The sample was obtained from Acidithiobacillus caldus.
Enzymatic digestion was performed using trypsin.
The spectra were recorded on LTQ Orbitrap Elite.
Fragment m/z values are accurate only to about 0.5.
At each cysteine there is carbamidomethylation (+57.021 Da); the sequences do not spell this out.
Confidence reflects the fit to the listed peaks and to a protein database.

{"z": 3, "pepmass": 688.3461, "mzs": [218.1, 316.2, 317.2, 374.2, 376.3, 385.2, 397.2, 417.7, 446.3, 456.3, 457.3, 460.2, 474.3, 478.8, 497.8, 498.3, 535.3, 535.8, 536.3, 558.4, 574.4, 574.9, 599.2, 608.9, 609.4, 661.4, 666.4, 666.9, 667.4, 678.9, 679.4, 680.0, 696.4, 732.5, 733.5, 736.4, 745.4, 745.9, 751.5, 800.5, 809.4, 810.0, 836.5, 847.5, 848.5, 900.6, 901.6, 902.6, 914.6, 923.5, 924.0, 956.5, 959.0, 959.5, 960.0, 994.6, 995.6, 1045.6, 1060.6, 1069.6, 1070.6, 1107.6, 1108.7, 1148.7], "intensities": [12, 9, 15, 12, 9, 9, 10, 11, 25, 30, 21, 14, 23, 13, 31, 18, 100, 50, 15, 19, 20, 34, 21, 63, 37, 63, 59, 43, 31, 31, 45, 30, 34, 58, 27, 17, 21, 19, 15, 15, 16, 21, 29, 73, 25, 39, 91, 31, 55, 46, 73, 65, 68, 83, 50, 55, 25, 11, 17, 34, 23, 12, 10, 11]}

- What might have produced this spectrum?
  RAGYTFPYLFDASQEVAK (firm, 99%)

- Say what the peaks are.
  y2 218.1, y3 317.2, b7^2 397.2, y4 446.3, b8^2 478.8, y9^2 497.8, b9^2 535.3, y5 574.4, b10^2 608.9, y6 661.4, b11^2 666.4, b6 696.4, y7 732.5, y7 13C 733.5, b13-18^2 736.4, b13^2 745.4, b14^2 809.4, y8 847.5, y8 13C 848.5, b16^2 923.5, b8 956.5, b17^2 959.0, y9 994.6, y9 13C 995.6, b9 1069.6, b9 13C 1070.6, y10 1107.6, y10 13C 1108.7

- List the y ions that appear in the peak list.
  y2, y3, y4, y5, y6, y7, y8, y9 and y10.